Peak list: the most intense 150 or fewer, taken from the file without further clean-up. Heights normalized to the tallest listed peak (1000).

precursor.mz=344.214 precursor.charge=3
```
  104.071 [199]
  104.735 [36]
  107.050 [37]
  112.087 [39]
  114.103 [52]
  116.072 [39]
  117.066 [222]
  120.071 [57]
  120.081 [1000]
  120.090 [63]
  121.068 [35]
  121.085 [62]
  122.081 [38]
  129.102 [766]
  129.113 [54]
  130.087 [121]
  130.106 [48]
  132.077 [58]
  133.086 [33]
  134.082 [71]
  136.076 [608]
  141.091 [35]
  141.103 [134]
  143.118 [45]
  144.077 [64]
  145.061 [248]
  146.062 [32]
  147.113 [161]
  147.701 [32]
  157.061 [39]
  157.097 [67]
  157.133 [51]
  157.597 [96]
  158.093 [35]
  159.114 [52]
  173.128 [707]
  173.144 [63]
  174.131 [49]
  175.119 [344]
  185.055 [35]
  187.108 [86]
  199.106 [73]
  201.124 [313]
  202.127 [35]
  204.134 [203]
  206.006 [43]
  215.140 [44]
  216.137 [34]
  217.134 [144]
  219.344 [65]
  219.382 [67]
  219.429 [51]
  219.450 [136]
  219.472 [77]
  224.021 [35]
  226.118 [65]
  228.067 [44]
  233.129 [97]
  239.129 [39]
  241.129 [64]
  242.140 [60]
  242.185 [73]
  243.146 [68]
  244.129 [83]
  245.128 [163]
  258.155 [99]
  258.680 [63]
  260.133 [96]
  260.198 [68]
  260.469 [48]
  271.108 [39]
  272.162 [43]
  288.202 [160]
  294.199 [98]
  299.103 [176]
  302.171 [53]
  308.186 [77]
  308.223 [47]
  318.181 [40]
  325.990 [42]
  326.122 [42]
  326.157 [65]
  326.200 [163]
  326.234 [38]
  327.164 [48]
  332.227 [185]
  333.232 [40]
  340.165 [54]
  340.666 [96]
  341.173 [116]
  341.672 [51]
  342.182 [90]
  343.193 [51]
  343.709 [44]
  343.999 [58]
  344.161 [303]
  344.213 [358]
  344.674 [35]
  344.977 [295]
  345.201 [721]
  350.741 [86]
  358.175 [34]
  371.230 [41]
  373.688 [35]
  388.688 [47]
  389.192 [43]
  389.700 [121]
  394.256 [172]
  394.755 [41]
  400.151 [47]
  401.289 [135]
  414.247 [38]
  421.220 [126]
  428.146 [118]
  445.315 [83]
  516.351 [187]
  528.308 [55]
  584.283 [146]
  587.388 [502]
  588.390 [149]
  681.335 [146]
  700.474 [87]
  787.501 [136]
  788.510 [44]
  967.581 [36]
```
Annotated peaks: 147.113 y1 +K, 332.227 y2 +K[Carbamidomethyl], 445.315 y3 +L, 516.351 y4 +A, 258.680 y4(2+), 587.388 y5 +A, 294.199 y5(2+), 700.474 y6 +L, 350.741 y6(2+), 787.501 y7 +S, 394.256 y7(2+), 145.061 b2 +SG, 244.129 b3 +V, 129.102 y1-18, 130.087 y1-17, 226.118 b3-18, 117.066 a2, 216.137 a3, 344.213 prec(3+), 272.162 int(SLA), 371.230 int(VSLA), 130.106 y1-18 M+1, 146.062 b2 M+1, 333.232 y2 M+1, 394.755 y7(2+) M+1, 588.390 y5 M+1, 788.510 y7 M+1
Sequence: SGVSLAALK[Carbamidomethyl]K 0.75 or something else 0.25
Precursor neutral mass: 1029.620 Da

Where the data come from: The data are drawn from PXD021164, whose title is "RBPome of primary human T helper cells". Organism of origin: Homo sapiens. Recorded for this sample: material: CD4+ T helper cells (TH0 culture); treatment: UV crosslinking; extract: oligo-dT RNA interactome capture eluate, RNase treated. Protease used: trypsin. Fragmentation: HCD; instrument: Q Exactive HF.